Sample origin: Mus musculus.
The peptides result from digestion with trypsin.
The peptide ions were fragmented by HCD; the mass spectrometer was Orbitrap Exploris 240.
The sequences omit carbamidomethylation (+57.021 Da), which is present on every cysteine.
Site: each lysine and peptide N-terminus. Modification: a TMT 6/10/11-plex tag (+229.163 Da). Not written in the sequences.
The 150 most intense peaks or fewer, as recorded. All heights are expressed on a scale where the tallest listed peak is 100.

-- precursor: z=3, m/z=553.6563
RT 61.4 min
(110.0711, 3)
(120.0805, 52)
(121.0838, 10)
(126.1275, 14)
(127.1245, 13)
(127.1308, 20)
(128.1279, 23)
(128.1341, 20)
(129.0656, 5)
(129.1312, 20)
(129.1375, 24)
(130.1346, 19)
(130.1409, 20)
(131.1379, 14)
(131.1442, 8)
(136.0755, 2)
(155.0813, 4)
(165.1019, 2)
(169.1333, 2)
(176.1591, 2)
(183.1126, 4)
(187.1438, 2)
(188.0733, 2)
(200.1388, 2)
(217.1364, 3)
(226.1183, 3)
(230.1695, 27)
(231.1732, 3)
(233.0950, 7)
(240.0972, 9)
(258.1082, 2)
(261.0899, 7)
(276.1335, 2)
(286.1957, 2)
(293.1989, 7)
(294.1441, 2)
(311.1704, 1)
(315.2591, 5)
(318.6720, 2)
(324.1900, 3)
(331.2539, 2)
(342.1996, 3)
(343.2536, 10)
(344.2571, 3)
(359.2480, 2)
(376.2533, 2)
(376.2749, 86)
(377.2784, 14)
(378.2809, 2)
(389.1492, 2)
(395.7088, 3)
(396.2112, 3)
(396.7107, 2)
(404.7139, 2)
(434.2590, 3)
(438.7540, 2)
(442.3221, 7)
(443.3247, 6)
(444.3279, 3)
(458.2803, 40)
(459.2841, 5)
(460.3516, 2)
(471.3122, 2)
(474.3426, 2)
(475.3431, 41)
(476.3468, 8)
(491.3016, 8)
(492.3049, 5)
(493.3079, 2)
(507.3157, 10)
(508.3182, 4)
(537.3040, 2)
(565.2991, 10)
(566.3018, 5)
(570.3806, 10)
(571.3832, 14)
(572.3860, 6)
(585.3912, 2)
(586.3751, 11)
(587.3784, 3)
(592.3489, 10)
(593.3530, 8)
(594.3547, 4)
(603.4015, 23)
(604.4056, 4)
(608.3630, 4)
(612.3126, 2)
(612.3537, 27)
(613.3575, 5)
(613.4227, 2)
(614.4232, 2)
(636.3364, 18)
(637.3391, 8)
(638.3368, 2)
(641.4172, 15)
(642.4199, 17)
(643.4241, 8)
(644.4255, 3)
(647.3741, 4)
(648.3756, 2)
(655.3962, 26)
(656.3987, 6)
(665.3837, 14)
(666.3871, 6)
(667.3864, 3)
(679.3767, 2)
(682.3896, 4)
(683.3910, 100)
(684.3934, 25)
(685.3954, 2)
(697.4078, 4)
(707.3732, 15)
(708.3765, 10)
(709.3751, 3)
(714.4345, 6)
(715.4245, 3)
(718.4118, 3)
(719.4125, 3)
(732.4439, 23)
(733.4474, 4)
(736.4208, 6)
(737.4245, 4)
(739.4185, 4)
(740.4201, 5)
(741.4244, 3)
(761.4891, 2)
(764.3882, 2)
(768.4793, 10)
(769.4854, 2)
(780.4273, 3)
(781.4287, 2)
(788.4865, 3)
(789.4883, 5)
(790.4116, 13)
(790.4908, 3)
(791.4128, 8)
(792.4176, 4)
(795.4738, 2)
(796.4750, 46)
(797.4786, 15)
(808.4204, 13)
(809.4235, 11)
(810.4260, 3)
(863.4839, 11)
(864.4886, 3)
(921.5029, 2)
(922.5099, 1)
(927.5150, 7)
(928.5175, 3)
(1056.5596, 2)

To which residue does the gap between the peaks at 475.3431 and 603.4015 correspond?
Between the peaks lies a gap of 128.0584, matching glutamine (Q), for which the residue mass is 128.0586.

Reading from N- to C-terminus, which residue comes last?
Lysine, K.

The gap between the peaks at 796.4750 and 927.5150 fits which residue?
A difference of 131.0400 is observed; it matches methionine (M), residue mass 131.0405.

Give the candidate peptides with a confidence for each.
LDPGAIMEQVK [99%]

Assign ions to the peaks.
376.2749: y1 +K; 475.3431: y2 +V; 603.4015: y3 +Q; 732.4439: y4 +E; 863.4839: y5 +M; 343.2536: b1 +L; 458.2803: b2 +D; 612.3537: b4 +PG; 683.3910: b5 +A; 796.4750: b6 +I; 927.5150: b7 +M; 1056.5596: b8 +E; 359.2480: y1-NH3; 585.3912: y3-H2O; 586.3751: y3-NH3; 714.4345: y4-H2O; 665.3837: b5-H2O; 315.2591: a1; 655.3962: a5; 768.4793: a6; 129.0656: internal-GA; 155.0813: internal-PG; 226.1183: internal-PGA; 233.0950: internal-ME-CO; 240.0972: internal-EQ-H2O; 258.1082: internal-EQ; 261.0899: internal-ME; 389.1492: internal-MEQ; 230.1695: cleaved tag; 126.1275: reporter ion; 127.1245: reporter ion; 127.1308: reporter ion; 128.1279: reporter ion; 128.1341: reporter ion; 129.1312: reporter ion; 129.1375: reporter ion; 130.1346: reporter ion; 130.1409: reporter ion; 131.1379: reporter ion; 131.1442: reporter ion; 231.1732: cleaved tag+i; 344.2571: b1+i; 377.2784: y1+i; 378.2809: y1+2i; 459.2841: b2+i; 476.3468: y2+i; 587.3784: y3-NH3+i; 604.4056: y3+i; 613.3575: b4+i; 656.3987: a5+i; 666.3871: b5-H2O+i; 667.3864: b5-H2O+2i; 684.3934: b5+i; 685.3954: b5+2i; 733.4474: y4+i; 769.4854: a6+i; 797.4786: b6+i; 864.4886: y5+i; 928.5175: b7+i

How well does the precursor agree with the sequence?
The m/z calculates to 553.6566, so the error is -0.5 ppm.

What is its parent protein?
Mitochondrial import inner membrane translocase subunit Tim13 (Timm13, P62075), residues 17 to 27.

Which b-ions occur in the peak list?
b1, b2, b4, b5, b6, b7 and b8.